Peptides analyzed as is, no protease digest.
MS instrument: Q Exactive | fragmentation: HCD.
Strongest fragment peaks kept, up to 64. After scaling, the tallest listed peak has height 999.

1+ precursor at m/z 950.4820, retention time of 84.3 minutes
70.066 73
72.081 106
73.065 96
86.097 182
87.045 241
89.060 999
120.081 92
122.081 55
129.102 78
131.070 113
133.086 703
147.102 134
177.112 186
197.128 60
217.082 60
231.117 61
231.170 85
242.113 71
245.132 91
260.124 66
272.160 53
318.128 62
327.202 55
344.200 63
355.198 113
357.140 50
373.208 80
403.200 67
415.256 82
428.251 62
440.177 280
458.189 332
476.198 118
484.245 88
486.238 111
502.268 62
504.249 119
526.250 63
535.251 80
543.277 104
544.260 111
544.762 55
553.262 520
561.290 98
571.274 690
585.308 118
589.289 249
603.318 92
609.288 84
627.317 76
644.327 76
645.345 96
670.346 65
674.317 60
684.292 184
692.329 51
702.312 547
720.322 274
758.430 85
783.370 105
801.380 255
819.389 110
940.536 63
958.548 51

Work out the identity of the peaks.
231.170 y2, 217.082 b2, 318.128 b3, 476.198 b5, 720.322 b7, 819.389 b8, 344.200 y3-H2O, 357.140 b4-H2O, 458.189 b5-H2O, 571.274 b6-H2O, 702.312 b7-H2O, 801.380 b8-H2O, 692.329 a7, 242.113 internal-TGT-H2O, 260.124 internal-TGT, 272.160 internal-GTL, 373.208 internal-TGTL, 403.200 internal-GTLM, 72.081 immonium V, 86.097 immonium L/I

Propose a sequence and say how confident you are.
{"SETGTLMVL": 0.99}

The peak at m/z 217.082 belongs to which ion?
The signal at m/z 217.082 is annotated b2: the first 2 residues (SE), charge 1+.

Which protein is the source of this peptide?
Dual adapter for phosphotyrosine and 3-phosphotyrosine and 3-phosphoinositide (DAPP1, Q9UN19), residues 117 to 125.